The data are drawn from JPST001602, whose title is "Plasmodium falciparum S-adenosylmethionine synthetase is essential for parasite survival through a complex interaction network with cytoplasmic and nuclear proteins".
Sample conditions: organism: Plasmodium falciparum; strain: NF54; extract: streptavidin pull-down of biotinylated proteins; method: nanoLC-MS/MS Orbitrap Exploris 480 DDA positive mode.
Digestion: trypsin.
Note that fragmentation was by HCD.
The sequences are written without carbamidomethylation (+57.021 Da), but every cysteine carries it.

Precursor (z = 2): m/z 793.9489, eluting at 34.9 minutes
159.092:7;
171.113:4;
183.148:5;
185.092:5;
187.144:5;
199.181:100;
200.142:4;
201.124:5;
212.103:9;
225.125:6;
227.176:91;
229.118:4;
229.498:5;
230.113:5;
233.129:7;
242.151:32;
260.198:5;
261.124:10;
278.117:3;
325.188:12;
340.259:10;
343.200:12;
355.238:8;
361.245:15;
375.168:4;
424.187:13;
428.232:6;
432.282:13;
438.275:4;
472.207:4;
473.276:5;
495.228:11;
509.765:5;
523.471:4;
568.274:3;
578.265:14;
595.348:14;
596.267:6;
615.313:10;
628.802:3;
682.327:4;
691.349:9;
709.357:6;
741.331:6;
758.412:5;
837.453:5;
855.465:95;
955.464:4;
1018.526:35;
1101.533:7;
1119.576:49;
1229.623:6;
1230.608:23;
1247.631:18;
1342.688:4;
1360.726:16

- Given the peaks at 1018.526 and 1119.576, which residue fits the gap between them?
  The residue mass of threonine (T) is 101.048, which matches the gap of 101.050.

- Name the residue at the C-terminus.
  K, lysine.

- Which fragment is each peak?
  {"199.181": "a2", "212.103": "internal QT-H2O", "227.176": "b2", "230.113": "internal QT", "233.129": "internal YP-CO", "242.151": "internal LQ", "260.198": "y2", "261.124": "internal YP", "325.188": "internal LQT-H2O", "340.259": "b3", "343.200": "internal LQT", "355.238": "internal LLQ", "361.245": "y3", "424.187": "internal YPY", "428.232": "y7 2+", "432.282": "y4", "495.228": "internal PYYA", "509.765": "y8 2+", "595.348": "y5", "615.313": "y10-H2O 2+", "709.357": "internal PYYATL", "758.412": "y6", "837.453": "y7-H2O", "855.465": "y7", "1018.526": "y8", "1119.576": "y9", "1229.623": "y10-H2O", "1230.608": "y10-NH3", "1247.631": "y10", "1360.726": "y11"}

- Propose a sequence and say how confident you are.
  ILLQTYPYYATLK
Reliability: secure
Close rivals: nothing close

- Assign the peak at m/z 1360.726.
  That's y11 at m/z 1360.726, in other words the last 11 residues (LQTYPYYATLK), charge 1+.